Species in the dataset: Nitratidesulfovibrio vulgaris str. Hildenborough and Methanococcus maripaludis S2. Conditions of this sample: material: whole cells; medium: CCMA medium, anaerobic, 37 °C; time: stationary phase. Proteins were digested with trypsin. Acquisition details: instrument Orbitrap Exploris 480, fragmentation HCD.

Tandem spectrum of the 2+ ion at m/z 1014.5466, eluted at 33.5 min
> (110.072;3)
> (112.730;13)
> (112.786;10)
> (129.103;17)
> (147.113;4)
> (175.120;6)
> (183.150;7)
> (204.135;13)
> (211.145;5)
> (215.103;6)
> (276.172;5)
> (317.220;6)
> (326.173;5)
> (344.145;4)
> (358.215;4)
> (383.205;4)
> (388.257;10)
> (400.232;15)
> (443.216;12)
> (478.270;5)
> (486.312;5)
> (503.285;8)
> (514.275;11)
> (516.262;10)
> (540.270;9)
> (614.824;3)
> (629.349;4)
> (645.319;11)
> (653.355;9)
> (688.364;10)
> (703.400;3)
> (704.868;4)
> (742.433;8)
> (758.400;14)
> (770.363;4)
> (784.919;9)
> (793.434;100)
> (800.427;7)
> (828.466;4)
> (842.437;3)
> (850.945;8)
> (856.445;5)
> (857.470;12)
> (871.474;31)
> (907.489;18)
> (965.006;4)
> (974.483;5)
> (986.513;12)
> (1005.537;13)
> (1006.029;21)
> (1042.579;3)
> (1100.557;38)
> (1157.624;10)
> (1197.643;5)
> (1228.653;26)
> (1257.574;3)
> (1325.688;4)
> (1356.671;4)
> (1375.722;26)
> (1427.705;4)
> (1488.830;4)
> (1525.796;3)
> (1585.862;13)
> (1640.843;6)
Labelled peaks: y1 +K (147.113), y2 +G (204.135), y3 +L (317.220), y4 +A (388.257), y5 +D (503.285), y7 +TV (703.400), y11 (1157.624), b4 (516.262), b5 +I (629.349), b6 +L (742.433), b7 +E (871.474), b10 +PTQ (1197.643), b11 +Q (1325.688), b13 +TV (1525.796), b14 +D (1640.843), b15++ +A (856.445), y1-H2O (129.103), b12-H2O++ (704.868), parent-H2O++ (1005.537), parent-NH3++ (1006.029)
First choice: RLMDILEPTQQTVDALGK (secure)
Modifications: none; Elemental formula: C87H150N24O29S; Error: +3.2 ppm; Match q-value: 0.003; Protein: Small ribosomal subunit protein uS10 (rpsJ, Q72CI1); Protein positions: 75-92; Species: Nitratidesulfovibrio vulgaris; Observed mass: 2027.079 Da
Another precursor seems to contribute: VDLDPIFKNEVIMNPQR/2 at m/z 1014.53, with y1 (175.120), b2 (215.103), y3 (400.232), b4 (443.216), y4 (514.275), b5 (540.270), y5 (645.319), b6 (653.355), y6 (758.400), b7 (800.427), y7 (857.470), y8 (986.513), y9 (1100.557), y10 (1228.653), y11 (1375.722), y13 (1585.862)